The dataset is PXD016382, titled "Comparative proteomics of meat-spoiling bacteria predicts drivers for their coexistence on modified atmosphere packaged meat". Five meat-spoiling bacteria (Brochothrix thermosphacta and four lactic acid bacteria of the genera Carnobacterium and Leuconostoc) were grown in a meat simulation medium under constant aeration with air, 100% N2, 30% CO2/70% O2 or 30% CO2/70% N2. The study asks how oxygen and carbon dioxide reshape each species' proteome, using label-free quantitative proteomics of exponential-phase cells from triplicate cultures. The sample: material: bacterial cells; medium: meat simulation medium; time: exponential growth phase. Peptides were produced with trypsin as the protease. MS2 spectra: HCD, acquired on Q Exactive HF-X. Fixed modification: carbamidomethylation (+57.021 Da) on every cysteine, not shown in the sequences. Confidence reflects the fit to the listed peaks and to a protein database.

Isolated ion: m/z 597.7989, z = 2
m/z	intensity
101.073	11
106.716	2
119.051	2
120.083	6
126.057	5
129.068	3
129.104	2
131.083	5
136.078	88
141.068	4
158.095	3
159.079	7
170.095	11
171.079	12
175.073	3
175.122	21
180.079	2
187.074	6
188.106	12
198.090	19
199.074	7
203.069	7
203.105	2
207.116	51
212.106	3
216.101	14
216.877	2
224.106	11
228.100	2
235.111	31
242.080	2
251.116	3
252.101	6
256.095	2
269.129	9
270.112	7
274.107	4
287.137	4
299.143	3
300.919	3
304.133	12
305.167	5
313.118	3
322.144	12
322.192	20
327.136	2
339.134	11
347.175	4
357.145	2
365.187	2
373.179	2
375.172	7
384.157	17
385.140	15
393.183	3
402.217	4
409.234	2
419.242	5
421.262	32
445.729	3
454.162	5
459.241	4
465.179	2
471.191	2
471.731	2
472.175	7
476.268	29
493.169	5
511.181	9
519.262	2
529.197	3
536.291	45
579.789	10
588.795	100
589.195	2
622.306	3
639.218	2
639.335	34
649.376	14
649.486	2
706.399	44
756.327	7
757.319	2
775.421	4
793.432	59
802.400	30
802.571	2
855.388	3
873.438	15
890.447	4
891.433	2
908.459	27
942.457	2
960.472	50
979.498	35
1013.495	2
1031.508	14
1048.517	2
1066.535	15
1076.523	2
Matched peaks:
588.795 precursor-18^2+
793.432 y7
536.291 y4
706.399 y6
979.498 y9
421.262 y3
908.459 y8
175.122 y1
322.192 y2
198.090 b2-18
384.157 b4-18
1066.535 y10
385.140 b4-17
216.101 b2
649.376 y5
188.106 a2
101.073 a1
269.129 b3-18
472.175 b5-17
199.074 b2-17
270.112 b3-17
159.079 int(SA)
756.327 b8-18
203.069 int(DS)
187.074 int(AD)
120.083 imm. F
131.083 int(SA-28)
305.167 y2-17
287.137 b3
775.421 y7-18
274.107 int(SAD)
890.447 y8-18
141.068 int(SA-18)
175.073 int(DS-28)
529.197 b6-17
445.729 y8-18^2+
158.095 y1-17
373.179 int(DSGI)
471.191 b5-18
891.433 y8-17
519.262 y4-17
256.095 int(SAD-18)
1048.517 y10-18
Assignment: QSADSGIDVFR [0.99]
Modifications: none
Calculated mass: 1193.5677 Da
Precursor error: +13.0 ppm
Share of listed intensity explained: 53%
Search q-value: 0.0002
Observed mass: 1193.583 Da
Residues whose order the peaks leave open: none
Looks chimeric with: YASAYYGPFR (2+, m/z 597.79): b2 235.111, b3 322.144, b4 393.183, y4 476.268, y5 639.335, y6 802.400, y7 873.438, y8 960.472, y9 1031.508